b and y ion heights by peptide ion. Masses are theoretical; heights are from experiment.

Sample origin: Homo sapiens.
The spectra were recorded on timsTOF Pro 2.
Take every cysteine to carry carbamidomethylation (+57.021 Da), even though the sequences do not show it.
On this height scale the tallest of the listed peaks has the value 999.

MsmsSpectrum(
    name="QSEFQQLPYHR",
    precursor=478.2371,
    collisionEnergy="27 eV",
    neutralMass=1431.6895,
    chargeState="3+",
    mzs=[286.65,312.18,343.19,475.24,492.21,544.79,572.29,620.27,652.82,685.38,748.33,813.44],
    intensities=[608,759,999,531,240,516,734,288,339,490,380,188],
    label=["y4(2+)","y2","y5(2+)","y3","b4","y8(2+)","y4","b5","y10(2+)","y5","b6","y6"]
)

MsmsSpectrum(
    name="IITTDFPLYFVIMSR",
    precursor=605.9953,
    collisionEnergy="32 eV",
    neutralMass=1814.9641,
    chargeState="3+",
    mzs=[393.19,458.24,506.28,605.34,691.37,752.41,788.42,901.50,915.48,1028.56,1125.61],
    intensities=[547,999,661,619,614,595,423,709,614,509,390],
    label=["y3","y7(2+)","y4","y5","b6","y6","b7","b8","y7","y8","y9"]
)

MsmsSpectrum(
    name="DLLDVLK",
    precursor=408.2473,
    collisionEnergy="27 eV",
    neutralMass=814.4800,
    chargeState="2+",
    mzs=[229.12,359.27,457.23,474.29,587.38],
    intensities=[676,390,680,923,999],
    label=["b2","y3","b4","y4","y5"]
)

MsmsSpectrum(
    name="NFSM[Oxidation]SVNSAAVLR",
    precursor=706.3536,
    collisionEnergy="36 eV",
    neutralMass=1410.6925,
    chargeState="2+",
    mzs=[262.12,458.31,496.19,529.35,583.22,616.38,730.42,829.49,916.52,1063.56,1124.50,1150.59,1237.59],
    intensities=[485,196,638,914,506,591,565,374,999,395,459,417,442],
    label=["b2","y4","b4","y5","b5","y6","y7","y8","y9","y10","b11","y11","b12"]
)

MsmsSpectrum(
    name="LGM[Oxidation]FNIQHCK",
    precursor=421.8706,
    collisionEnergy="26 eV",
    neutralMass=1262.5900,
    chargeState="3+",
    mzs=[307.14,400.20,444.20,547.25,572.26,575.76,579.26,685.35,692.34,799.39,946.46],
    intensities=[768,639,783,999,495,831,437,495,115,466,619],
    label=["y2","y6(2+)","y3","y8(2+)","y4","y9(2+)","b5","y5","b6","y6","y7"]
)

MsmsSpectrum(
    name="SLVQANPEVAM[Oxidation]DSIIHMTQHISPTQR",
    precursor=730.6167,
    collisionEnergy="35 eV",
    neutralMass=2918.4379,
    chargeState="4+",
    mzs=[300.19,428.25,499.29,501.28,534.28,588.31,613.33,668.33,701.39,724.88,781.42,824.93,838.45,839.43,882.45,938.49,955.96,966.51,991.48,1009.53,1041.02,1041.50,1067.56,1105.54,1154.06,1198.60,1246.60,1335.66,1448.74],
    intensities=[432,609,191,372,416,999,338,673,570,533,253,248,510,301,278,211,135,110,641,218,246,469,186,434,301,266,312,220,253],
    label=["b3","b4","b5","y4","y9(2+)","y5","b6","y11(2+)","y6","y12(2+)","y13(2+)","y14(2+)","y7","b8","y15(2+)","b9","y16(2+)","y8","y17(2+)","b10","y18(2+)","b19(2+)","y9","y19(2+)","y20(2+)","y10","y22(2+)","y11","y12"]
)

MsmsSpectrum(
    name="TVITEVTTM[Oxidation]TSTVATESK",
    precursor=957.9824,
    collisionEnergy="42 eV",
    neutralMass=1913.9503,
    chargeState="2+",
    mzs=[314.21,363.19,415.26,464.24,535.27,544.30,634.34,643.37,744.41,845.46,992.50,1070.50,1171.55,1272.60,1371.67],
    intensities=[859,810,865,707,627,999,548,713,719,420,749,366,676,670,786],
    label=["b3","y3","b4","y4","y5","b5","y6","b6","b7","b8","b9","y10","y11","y12","y13"]
)